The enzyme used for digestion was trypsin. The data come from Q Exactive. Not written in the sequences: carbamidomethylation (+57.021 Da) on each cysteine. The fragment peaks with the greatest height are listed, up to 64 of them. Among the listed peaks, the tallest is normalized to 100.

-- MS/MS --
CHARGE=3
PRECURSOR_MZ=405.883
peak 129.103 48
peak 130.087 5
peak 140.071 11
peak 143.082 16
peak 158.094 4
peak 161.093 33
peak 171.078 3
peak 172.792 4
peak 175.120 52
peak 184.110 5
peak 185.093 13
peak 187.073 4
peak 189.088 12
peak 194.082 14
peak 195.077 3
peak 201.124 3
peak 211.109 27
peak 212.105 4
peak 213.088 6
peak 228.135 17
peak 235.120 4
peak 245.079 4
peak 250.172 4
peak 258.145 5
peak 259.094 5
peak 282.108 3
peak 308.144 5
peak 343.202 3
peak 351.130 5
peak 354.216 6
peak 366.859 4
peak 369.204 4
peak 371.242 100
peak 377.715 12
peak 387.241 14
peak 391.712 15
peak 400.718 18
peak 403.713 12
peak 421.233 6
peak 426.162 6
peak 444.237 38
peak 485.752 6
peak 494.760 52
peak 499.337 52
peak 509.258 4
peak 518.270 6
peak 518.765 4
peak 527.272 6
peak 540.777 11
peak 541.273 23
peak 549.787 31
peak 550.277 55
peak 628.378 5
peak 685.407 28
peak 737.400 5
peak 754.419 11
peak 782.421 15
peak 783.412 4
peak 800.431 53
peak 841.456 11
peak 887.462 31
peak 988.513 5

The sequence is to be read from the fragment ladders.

Precursor m/z = 405.883, charge = 3+, neutral mass = 1214.627 Da.

y ions: C-terminus first, starting mass water plus a proton (19.018):
y1 175.120: +156.102 = R
y3 371.242: +196.122 = a gap that fits P + V (order open)
y4 499.337: +128.095 = K
y5 628.378: +129.041 = E
y6 685.407: +57.029 = G
y7 800.431: +115.024 = possibly D
y8 887.462: +87.031 = S
y9 988.513: +101.051 = T
Last y ion to whole peptide (MH+): 227.12 = a gap that fits A + R, or L/I + N, or Q + V (order open)

That gives [227.12 Da]TS[115.024 Da]GEK[196.122 Da]R; these steps do not settle the rest.

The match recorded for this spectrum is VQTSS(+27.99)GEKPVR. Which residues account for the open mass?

VQ weighs 227.127, for the gap of 227.12.
S(+27.99) weighs 115.027, for the gap of 115.024.
PV weighs 196.121, for the gap of 196.122.
Calculated mass 1214.626 Da; observed 1214.627 Da.

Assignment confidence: high, 90%
Fragment matches: 371.242 [y3], 550.277 [y10-NH3^2], 800.431 [y7], 499.337 [y4], 175.120 [y1], 494.760 [y9^2], 444.237 [y8^2], 161.093 [int(TS-CO)], 549.787 [y10-H2O^2], 887.462 [y8], 685.407 [y6], 211.109 [b2-NH3], 400.718 [y7^2], 228.135 [b2], 782.421 [y7-H2O], 391.712 [y7-H2O^2], 189.088 [int(TS)], 485.752 [y9-H2O^2], 354.216 [y3-NH3], 258.145 [int(EK)], 988.513 [y9], 628.378 [y5], 250.172 [y4^2], 187.073 [int(GE)], 158.094 [y1-NH3], 343.202 [y6^2], 171.078 [int(TS-H2O)]